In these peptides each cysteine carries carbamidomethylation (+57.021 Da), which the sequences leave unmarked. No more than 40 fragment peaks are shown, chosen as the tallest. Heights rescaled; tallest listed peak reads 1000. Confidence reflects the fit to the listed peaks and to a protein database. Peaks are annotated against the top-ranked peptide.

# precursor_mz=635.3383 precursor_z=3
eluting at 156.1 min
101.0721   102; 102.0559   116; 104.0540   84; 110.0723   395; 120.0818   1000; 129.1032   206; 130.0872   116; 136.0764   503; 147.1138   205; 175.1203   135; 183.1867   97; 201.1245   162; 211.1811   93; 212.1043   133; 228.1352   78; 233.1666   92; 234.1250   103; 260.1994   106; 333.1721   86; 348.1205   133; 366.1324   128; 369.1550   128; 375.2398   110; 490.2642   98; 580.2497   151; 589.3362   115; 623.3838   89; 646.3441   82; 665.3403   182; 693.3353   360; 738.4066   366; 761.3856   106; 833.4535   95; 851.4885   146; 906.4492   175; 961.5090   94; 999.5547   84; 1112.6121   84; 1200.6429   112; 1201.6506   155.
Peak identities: y1 147.1138, y2 260.1994, y5 623.3838, y6 738.4066, y7 851.4885, y9 1112.6121, b4 369.1550, b6 580.2497, b7 693.3353, b9 906.4492, y1-H2O 129.1032, y1-NH3 130.0872, a7 665.3403, PN internal 212.1043, NI internal 228.1352, DSY-H2O internal 348.1205, DSY internal 366.1324, immonium H 110.0723, immonium F 120.0818, immonium Y 136.0764
Sequences that fit:
- GSSHPNIVNFIDSYLLK [99%]
Elemental formula: C87H134N22O26
Theoretical neutral mass: 1902.9840 Da
Precursor error: +4.8 ppm
Bond coverage: 10 of 16
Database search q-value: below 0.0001
Protein match: Serine/threonine-protein kinase CST20 (CST20, P0CY24)
Position in protein: 1003-1019
Species: Candida albicans

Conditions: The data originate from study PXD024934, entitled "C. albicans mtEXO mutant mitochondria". Organism: Candida albicans. The sample: material: isolated mitochondria; extract: FASP trypsin digest. Digest: trypsin. Tandem mass spectra were obtained on LTQ Orbitrap Elite by means of HCD fragmentation.